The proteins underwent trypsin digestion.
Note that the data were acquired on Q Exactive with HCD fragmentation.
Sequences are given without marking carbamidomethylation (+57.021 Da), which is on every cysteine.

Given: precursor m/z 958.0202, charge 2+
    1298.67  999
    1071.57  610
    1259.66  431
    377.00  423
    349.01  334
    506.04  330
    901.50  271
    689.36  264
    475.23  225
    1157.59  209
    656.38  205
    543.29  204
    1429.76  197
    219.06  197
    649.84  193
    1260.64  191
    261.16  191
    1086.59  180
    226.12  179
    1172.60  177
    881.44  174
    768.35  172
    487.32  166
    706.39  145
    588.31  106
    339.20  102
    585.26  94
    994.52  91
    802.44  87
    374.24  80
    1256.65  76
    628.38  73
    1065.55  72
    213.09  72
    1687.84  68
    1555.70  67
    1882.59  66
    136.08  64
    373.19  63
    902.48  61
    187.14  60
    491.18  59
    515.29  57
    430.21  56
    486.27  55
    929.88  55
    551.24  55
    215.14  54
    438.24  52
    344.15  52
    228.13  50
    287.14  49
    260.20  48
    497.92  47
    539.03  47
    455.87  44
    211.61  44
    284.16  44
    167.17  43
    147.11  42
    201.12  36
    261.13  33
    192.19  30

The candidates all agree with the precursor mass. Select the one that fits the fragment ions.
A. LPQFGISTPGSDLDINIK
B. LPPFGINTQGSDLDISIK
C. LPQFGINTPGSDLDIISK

A = LPQFGISTPGSDLDINIK. How many b and y ions does each candidate match? 12 for A, 2 for B and 7 for C.

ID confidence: 0.90
Fragment matches: 147.11 y1, 260.20 y2, 339.20 b3, 344.15 int DLD, 373.19 int PQF, 374.24 y3, 430.21 int PQFG, 486.27 b4, 487.32 y4, 543.29 b5, 585.26 int PGSDLD, 628.38 a6, 656.38 b6, 1071.57 y10, 1172.60 y11, 1259.66 y12, 1429.76 y14, 1687.84 y16-NH3